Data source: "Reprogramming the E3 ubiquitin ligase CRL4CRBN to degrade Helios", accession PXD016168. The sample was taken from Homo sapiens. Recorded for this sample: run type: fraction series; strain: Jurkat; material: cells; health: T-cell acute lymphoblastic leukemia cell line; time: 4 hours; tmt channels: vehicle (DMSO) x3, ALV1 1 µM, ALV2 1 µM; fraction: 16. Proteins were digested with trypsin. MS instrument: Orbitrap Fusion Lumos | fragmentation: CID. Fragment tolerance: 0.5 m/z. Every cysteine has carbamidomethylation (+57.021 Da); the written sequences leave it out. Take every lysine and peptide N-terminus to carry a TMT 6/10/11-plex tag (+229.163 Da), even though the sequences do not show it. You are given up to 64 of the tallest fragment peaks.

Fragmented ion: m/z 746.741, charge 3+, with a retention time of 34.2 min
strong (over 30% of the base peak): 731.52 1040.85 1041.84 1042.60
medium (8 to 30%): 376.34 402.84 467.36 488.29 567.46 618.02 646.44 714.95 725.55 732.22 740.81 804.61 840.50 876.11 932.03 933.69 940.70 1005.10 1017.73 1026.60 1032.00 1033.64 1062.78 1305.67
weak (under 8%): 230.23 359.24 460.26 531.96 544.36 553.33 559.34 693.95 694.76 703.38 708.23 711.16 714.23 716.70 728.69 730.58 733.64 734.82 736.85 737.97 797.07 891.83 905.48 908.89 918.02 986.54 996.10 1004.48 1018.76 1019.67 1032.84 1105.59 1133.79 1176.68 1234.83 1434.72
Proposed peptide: EEASGS[Formyl]SVTAEEAKK [70%]; or EEASGSS[Formyl]VTAEEAKK [20%]
Species: Homo sapiens
Observed mass: 2237.201 Da
Peak assignments for the first candidate:
| m/z | ion |
|---|---|
| 376.34 | y(1) +K |
| 733.64 | y(2) +K |
| 804.61 | y(3) +A |
| 402.84 | y(3)^2 |
| 933.69 | y(4) +E |
| 467.36 | y(4)^2 |
| 1062.78 | y(5) +E |
| 1133.79 | y(6) +A |
| 567.46 | y(6)^2 |
| 1234.83 | y(7) +T |
| 618.02 | y(7)^2 |
| 711.16 | y(9)^2 +SV |
| 797.07 | y(11)^2 +GS[Formyl] |
| 840.50 | y(12)^2 +S |
| 876.11 | y(13)^2 +A |
| 940.70 | y(14)^2 +E |
| 359.24 | b(1) +E |
| 488.29 | b(2) +E |
| 559.34 | b(3) +A |
| 646.44 | b(4) +S |
| 703.38 | b(5) +G |
| 905.48 | b(7) +S[Formyl]S |
| 1004.48 | b(8) +V |
| 1105.59 | b(9) +T |
| 553.33 | b(9)^2 |
| 1176.68 | b(10) +A |
| 1305.67 | b(11) +E |
| 1434.72 | b(12) +E |
| 986.54 | b(8)-H2O |
| 544.36 | b(9)-H2O^2 |
| 460.26 | a(2) |
| 740.81 | precursor-H2O^3 |